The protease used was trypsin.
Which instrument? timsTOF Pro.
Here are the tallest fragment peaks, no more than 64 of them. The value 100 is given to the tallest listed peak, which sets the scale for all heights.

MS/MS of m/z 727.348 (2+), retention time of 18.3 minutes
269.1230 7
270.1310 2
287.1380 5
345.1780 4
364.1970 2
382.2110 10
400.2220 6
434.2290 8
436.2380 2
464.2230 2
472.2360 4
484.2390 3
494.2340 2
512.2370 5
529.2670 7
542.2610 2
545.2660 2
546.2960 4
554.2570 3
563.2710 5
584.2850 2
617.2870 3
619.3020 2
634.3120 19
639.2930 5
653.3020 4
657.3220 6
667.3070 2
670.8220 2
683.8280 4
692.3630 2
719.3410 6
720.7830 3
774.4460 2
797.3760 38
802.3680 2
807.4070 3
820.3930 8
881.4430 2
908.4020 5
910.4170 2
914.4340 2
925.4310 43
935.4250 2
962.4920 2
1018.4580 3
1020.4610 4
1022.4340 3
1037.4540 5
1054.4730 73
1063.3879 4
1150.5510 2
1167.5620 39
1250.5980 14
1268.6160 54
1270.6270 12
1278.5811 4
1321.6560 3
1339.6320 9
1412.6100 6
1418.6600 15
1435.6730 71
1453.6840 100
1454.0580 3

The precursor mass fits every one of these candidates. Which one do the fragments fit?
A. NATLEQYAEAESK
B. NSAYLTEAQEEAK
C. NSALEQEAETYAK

A (NATLEQYAEAESK). How many b and y ions does each candidate match? 16 for A, 1 for B and 1 for C.

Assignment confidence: 99%
Annotation: b3-H2O = 269.1230 | b3 = 287.1380 | y3-H2O = 345.1780 | b4-H2O = 382.2110 | b4 = 400.2220 | y4 = 434.2290 | b5-NH3 = 512.2370 | b5 = 529.2670 | y5-H2O = 545.2660 | y5 = 563.2710 | y10^2+ = 584.2850 | y6-NH3 = 617.2870 | y6 = 634.3120 | b6 = 657.3220 | y7 = 797.3760 | b7-H2O = 802.3680 | b7 = 820.3930 | y8-NH3 = 908.4020 | y8 = 925.4310 | b9 = 1020.4610 | y9-NH3 = 1037.4540 | y9 = 1054.4730 | y10-NH3 = 1150.5510 | y10 = 1167.5620 | y11-H2O = 1250.5980 | y11 = 1268.6160 | y12-H2O = 1321.6560 | y12 = 1339.6320 | precursor = 1453.6840